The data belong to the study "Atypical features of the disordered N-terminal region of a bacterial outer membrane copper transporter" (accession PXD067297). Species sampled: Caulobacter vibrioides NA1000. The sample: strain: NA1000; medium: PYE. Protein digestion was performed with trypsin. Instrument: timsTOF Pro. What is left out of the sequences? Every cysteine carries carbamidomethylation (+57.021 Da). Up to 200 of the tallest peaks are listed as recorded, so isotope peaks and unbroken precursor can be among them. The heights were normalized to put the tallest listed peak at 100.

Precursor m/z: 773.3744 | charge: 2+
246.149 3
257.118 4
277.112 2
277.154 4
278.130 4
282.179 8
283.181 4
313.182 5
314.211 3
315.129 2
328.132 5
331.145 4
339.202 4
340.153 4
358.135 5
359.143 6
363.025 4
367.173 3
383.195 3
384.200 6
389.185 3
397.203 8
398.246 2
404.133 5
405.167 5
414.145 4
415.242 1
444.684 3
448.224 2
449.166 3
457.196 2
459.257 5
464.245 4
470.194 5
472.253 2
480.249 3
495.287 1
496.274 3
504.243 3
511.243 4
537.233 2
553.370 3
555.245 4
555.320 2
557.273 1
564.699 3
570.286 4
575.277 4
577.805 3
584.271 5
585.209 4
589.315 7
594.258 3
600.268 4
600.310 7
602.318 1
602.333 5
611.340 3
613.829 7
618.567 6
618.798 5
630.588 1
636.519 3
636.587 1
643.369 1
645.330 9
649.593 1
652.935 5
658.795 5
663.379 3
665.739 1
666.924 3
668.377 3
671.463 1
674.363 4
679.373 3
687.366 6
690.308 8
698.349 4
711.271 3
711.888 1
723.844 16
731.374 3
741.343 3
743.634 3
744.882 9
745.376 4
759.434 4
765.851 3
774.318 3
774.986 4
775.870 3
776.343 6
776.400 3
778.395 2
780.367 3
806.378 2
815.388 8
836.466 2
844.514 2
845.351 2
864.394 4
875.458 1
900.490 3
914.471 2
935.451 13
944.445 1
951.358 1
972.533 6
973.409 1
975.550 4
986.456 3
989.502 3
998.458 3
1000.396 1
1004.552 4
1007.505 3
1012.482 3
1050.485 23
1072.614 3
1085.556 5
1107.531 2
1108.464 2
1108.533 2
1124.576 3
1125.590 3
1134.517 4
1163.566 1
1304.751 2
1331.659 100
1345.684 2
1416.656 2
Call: VDPALDGFEQIDAR
Match confidence: 98%
Modifications: none
Formula: C67H104N18O24
Theoretical neutral mass: 1544.7471 Da
Mass error: -8.3 ppm
Explained intensity: 31%
Bond coverage: 7 of 13
Species: Caulobacter vibrioides
Observed mass: 1544.734 Da
Identified fragments: 602.33 (y5) | 731.37 (y6) | 935.45 (y8) | 1050.49 (y9) | 1163.57 (y10) | 1331.66 (y12) | 723.84 (y13^2) | 383.20 (b4) | 496.27 (b5) | 815.39 (b8) | 944.45 (b9) | 282.18 (internal PAL) | 449.17 (internal DGFE)